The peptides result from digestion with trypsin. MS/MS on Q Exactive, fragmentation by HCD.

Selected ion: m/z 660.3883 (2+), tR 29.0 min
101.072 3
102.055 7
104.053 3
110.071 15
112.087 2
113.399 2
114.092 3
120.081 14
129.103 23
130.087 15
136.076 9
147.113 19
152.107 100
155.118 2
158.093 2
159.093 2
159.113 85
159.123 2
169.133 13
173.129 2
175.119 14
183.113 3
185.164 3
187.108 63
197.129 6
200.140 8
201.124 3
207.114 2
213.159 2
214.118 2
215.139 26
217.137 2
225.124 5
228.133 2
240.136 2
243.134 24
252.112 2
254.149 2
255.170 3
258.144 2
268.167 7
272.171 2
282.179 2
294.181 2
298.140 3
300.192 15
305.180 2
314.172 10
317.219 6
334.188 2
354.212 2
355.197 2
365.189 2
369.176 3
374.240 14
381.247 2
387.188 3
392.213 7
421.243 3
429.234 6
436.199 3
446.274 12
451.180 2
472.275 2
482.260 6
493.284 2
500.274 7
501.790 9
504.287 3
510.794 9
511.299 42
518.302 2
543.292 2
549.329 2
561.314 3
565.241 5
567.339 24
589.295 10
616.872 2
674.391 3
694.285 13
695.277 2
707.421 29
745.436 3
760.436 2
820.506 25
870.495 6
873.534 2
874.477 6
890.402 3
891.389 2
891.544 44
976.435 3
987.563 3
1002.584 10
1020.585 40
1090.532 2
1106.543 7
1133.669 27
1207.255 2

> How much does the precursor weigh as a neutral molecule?
1318.762 Da, from (m/z − 1.00728) × 2.

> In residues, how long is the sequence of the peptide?
Number of residues: 12.

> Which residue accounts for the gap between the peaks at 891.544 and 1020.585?
Peak-to-peak difference 129.041; matches glutamate (E), residue mass 129.043.

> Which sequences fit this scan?
1. SVIEALK[Crotonyl]HGGLK [99%]

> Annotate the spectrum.
102.06 -> immonium E, 110.07 -> immonium H, 129.10 -> y1-H2O, 130.09 -> y1-NH3, 147.11 -> y1, 159.11 -> a2, 185.16 -> internal VI-CO, 187.11 -> b2, 213.16 -> internal VI, 215.14 -> internal IE-CO, 225.12 -> internal IE-H2O, 228.13 -> internal GGL, 243.13 -> internal IE, 282.18 -> b3-H2O, 300.19 -> b3, 314.17 -> internal IEA, 317.22 -> y3, 334.19 -> internal K[Crotonyl]H, 354.21 -> y6++, 374.24 -> y4, 381.25 -> internal ALK[Crotonyl], 429.23 -> b4, 446.27 -> y8++, 472.28 -> a5, 482.26 -> b5-H2O, 500.27 -> b5, 501.79 -> y9-H2O++, 510.79 -> y9++, 511.30 -> y5, 567.34 -> y10++, 616.87 -> y11++, 707.42 -> y6, 820.51 -> y7, 891.54 -> y8, 1020.59 -> y9, 1133.67 -> y10

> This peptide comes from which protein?
CTP synthase (pyrG, P0A7E7), residues 307 to 318.

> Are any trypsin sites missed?
No missed cleavages.